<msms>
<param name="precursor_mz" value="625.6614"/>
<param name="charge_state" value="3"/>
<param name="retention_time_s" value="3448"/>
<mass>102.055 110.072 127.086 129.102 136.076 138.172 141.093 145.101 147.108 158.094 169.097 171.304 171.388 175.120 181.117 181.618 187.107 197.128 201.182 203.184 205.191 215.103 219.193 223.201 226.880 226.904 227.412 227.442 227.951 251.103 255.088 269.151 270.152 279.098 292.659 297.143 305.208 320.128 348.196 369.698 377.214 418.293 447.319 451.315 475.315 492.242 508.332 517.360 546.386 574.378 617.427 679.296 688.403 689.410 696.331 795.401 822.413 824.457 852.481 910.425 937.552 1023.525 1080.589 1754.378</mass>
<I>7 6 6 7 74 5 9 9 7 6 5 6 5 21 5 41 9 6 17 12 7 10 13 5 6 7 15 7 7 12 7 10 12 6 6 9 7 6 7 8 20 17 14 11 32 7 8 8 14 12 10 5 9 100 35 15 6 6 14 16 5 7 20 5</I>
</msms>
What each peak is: y1 = 175.12, y3 = 377.21, y4 = 492.24, y6 = 696.33, y7 = 795.40, y8 = 910.43, y9 = 1023.53, b1 = 418.29, b2 = 517.36, b3 = 689.41, b4 = 852.48, b6 = 1080.59, y1-NH3 = 158.09, y6-NH3 = 679.30, internal DV-CO = 187.11, internal DV = 215.10, Y immonium = 136.08
Sequence: (itraq8)-LVD(cam)YLDVGFDTTR
Reliability: leaning

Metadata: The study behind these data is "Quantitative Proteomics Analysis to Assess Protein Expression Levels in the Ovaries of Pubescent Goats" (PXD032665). Organism: Capra hircus. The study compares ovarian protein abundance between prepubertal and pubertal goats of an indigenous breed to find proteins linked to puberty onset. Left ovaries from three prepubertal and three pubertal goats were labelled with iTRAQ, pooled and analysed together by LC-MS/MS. Experimental condition: strain: Anhui white goat; material: ovary; itraq mix: prepubertal and pubertal ovaries. Proteins were digested with trypsin. The mass spectrometer used for acquisition was Q Exactive HF.